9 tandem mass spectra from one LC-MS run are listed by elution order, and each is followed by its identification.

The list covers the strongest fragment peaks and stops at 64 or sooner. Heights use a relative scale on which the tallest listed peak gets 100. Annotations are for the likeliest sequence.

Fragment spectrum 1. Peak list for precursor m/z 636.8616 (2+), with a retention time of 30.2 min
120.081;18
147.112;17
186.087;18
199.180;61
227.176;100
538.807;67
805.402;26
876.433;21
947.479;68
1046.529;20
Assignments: y1 147.112, y8 805.402, y9 876.433, y10 947.479, y11 1046.529, b2 227.176, a2 199.180
Peptide: ILVAATGDSNLAK - 0.90
Matched intensity: 75%
Backbone bonds with an ion: 5 of 12
From protein: Non-structural maintenance of chromosomes element 1 (NSE1, Q07913)
Observed mass: 1271.709 Da
Stretches of unproven order: T6-A12

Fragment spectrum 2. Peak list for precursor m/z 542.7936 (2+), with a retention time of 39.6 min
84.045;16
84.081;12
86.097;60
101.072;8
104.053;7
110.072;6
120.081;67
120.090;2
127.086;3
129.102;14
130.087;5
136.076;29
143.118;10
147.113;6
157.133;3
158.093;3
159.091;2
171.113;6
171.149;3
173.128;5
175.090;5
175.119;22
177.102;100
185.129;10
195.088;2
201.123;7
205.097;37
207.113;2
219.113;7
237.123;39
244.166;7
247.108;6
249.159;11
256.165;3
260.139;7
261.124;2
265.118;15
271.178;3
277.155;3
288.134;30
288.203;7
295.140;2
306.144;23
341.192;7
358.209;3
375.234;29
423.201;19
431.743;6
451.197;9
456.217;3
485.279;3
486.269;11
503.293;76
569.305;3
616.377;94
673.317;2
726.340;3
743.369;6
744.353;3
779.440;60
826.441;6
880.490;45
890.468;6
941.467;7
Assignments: y1 175.119, y2 288.203, y3 375.234, y4 503.293, y5 616.377, y6 779.440, y7 880.490, b2 205.097, b3 306.144, y1-NH3 158.093, y2-NH3 271.178, y3-NH3 358.209, y4-H2O 485.279, y4-NH3 486.269, y7-H2O^2 431.743, b3-H2O 288.134, b4-H2O 451.197, a2 177.102, int. SI-CO 173.128, int. SI 201.123, int. TY-CO 237.123, int. TY-H2O 247.108, int. YI-CO 249.159, int. TY 265.118, int. YI 277.155, imm. Q-NH3 84.045, imm. L/I 86.097, imm. Q 101.072, imm. F 120.081, imm. Y 136.076
Peptide: GFTYIQSIR - 0.99
Matched intensity: 81%
Backbone bonds with an ion: 7 of 8
From protein: Inorganic phosphate transporter PHO86 (PHO86, P46956)
Observed mass: 1083.573 Da
Stretches of unproven order: G1-F2

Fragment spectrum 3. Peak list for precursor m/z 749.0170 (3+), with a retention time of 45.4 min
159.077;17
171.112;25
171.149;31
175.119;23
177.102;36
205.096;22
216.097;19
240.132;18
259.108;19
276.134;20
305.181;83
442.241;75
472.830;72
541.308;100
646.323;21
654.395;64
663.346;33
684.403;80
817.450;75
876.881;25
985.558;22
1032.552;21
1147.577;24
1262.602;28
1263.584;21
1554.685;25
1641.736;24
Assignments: y3 305.181, y4 442.241, y5 541.308, y6 654.395, y7 817.450, y9 1032.552, y10 1147.577, y11 1262.602, y13 1554.685, y14 1641.736, b2 159.077, y15-NH3^2 876.881, int. IG 171.112, int. GF-CO 177.102, int. GF 205.096, int. QS 216.097, int. FQ 276.134
Peptide: GTIGFQSYEDDSQYIVHSAK - 0.99
Matched intensity: 67%
Backbone bonds with an ion: 11 of 19
From protein: Pre-mRNA-processing factor 19 (PRP19, P32523)
Observed mass: 2244.029 Da
Stretches of unproven order: G1-T2, I3-Q6, Y8-E9, S12-Q13, S18-K20

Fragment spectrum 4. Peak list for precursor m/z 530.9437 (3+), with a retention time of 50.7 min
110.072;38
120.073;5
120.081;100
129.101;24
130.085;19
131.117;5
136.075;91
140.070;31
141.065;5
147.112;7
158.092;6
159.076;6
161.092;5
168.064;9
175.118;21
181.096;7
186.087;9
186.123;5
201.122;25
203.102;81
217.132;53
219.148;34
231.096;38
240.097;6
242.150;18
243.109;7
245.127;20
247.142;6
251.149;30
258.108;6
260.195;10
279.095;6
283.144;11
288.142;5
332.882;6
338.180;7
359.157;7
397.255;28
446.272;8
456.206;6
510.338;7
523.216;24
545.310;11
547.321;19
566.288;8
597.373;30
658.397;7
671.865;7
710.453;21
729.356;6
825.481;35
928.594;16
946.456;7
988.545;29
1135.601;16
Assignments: y1 147.112, y2 260.195, y3 397.255, y4 510.338, y5 597.373, y6 710.453, y7 825.481, y8 988.545, y9 1135.601, b2 231.096, b3 359.157, b4 456.206, y1-H2O 129.101, y1-NH3 130.085, y11-H2O^2 671.865, a2 203.102, int. LS 201.122, int. PF-CO 217.132, int. EQ-H2O 240.097, int. PF 245.127, int. LH 251.149, int. EQ 258.108, int. YD 279.095, int. SLH 338.180, int. PFYD 523.216, imm. H 110.072, imm. F 120.081, imm. Y 136.075
Peptide: TEQPFYDLSLHLK - 0.99
Matched intensity: 73%
Backbone bonds with an ion: 11 of 12
From protein: Ubiquitin carboxyl-terminal hydrolase 10 (UBP10, P53874)
Observed mass: 1589.809 Da
Stretches of unproven order: T1-E2

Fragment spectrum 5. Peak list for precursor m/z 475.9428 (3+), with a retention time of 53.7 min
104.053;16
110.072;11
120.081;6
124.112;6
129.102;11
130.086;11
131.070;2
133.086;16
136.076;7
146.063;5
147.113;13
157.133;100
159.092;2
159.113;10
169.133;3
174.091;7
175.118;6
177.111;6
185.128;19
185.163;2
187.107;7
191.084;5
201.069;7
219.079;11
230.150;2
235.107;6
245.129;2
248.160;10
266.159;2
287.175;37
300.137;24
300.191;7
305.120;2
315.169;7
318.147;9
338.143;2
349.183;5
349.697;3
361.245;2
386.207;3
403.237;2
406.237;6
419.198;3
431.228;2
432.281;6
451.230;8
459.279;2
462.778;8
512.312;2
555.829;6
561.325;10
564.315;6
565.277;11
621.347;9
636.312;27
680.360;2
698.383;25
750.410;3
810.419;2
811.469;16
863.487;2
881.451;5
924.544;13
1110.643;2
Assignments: y1 147.113, y2 248.160, y3 361.245, y4 432.281, y5 561.325, y6 698.383, y6^2 349.697, y7 811.469, y7^2 406.237, y8 924.544, y8^2 462.778, y9^2 512.312, y10 1110.643, y10^2 555.829, y11^2 621.347, b2 185.128, y1-H2O 129.102, y1-NH3 130.086, y2-H2O 230.150, a2 157.133, int. SV-CO 159.113, int. SV 187.107, int. MS-CO 191.084, int. MS-H2O 201.069, int. MS 219.079, int. IM 245.129, int. MSV-H2O 300.137, int. SVL 300.191, int. MSV 318.147, int. HEA 338.143, int. LHEA 451.230, imm. M 104.053, imm. H 110.072
Peptide: AIMSVLLHEALTK - 0.99
Matched intensity: 67%
Backbone bonds with an ion: 11 of 12
From protein: U3 small nucleolar RNA-associated protein 20 (UTP20, P35194)
Observed mass: 1424.807 Da
Stretches of unproven order: A1-I2

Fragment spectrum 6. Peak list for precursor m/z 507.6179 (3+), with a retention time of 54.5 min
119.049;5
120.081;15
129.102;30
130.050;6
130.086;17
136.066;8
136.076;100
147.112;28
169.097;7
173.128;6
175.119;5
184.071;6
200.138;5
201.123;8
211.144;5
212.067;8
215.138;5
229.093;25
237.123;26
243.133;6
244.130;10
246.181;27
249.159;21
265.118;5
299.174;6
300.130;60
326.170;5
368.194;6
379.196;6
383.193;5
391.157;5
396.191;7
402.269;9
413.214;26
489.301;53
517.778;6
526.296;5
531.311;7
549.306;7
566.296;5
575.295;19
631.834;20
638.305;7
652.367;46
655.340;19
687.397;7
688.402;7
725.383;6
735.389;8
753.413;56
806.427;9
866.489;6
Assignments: y1 147.112, y2 246.181, y3^2 173.128, y4 402.269, y5 489.301, y6 652.367, y7 753.413, y8 866.489, b2 229.093, b3 300.130, b4 413.214, b5 526.296, b6 655.340, y1-H2O 129.102, y1-NH3 130.086, b2-NH3 212.067, b4-NH3 396.191, b6-NH3 638.305, int. IT 215.138, int. TY-CO 237.123, int. LE 243.133, int. SGV 244.130, int. TY 265.118, imm. Y 136.076
Peptide: NNALLEITYSGVVK - 0.99
Matched intensity: 73%
Backbone bonds with an ion: 12 of 13
From protein: Eukaryotic translation initiation factor 3 subunit A (RPG1, P38249)
Observed mass: 1519.832 Da
Stretches of unproven order: none

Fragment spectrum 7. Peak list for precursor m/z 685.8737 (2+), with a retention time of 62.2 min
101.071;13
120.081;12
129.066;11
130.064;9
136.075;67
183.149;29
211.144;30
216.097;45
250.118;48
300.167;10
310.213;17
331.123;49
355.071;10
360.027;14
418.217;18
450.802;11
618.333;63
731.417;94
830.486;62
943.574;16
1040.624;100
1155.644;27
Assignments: y3 418.217, y5 618.333, y6 731.417, y7 830.486, y8 943.574, y9 1040.624, y10 1155.644, b2 216.097, b3 331.123, int. PL-CO 183.149, int. PL 211.144, int. PLV 310.213
Peptide: TNDPLVLSLGWR - 0.99
Matched intensity: 73%
Backbone bonds with an ion: 7 of 11
From protein: Ribosome biogenesis protein BMS1 (BMS1, Q08965)
Observed mass: 1369.733 Da
Stretches of unproven order: T1-N2, S8-L9, G10-R12

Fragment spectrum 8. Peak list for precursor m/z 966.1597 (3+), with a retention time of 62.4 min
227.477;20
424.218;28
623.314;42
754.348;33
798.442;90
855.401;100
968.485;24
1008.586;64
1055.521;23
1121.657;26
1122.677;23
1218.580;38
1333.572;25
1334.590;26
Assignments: y3 424.218, y5 623.314, y6 754.348, y7 855.401, y8 968.485, y9 1055.521, y10 1218.580, b7 798.442, b9 1008.586, b10 1121.657
Peptide: KINIQSNPIIAANWDYSLTMAQNYK - 0.90
Matched intensity: 83%
Backbone bonds with an ion: 10 of 24
From protein: Nucleolar protein 16 (NOP16, P40007)
Observed mass: 2895.457 Da
Stretches of unproven order: K1-N7, P8-I9, A11-D15, A21-Q22, N23-K25

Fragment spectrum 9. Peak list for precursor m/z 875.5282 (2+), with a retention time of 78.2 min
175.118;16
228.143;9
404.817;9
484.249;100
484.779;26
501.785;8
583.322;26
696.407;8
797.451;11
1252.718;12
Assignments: y1 175.118, y4 484.249, y5 583.322, y6 696.407, y7 797.451, y11 1252.718
Peptide: LVSVVTQLLTLVPPDR - 0.90
Matched intensity: 77%
Backbone bonds with an ion: 6 of 15
From protein: Partitioning protein REP2 (REP2, P03872)
Observed mass: 1749.042 Da
Stretches of unproven order: L1-V5, T6-L9, P13-D15

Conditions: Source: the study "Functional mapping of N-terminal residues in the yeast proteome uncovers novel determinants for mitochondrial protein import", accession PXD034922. The sample analysed here came from Saccharomyces cerevisiae. The study tests whether N-terminal acetyltransferases NatA, NatB and NatC bind translating ribosomes that make specific sets of proteins, especially mitochondrial precursors for NatC. Protein A-tagged catalytic subunits (Ard1p, Nat3p, Mak3p) were immunoprecipitated by selective translating ribosome affinity purification, with an untagged strain as control. Co-purified proteins were identified by label-free LC-MS/MS in two independent experiments. Sample details: strain: BY4741; material: cells; genotype: ARD1-protein A tagged; treatment: bait Ard1p (NatA); extract: IgG affinity purification of translating ribosomes (sel-TRAP). Proteins were digested with trypsin. Peptides were fragmented with HCD and the spectra were recorded on Q Exactive.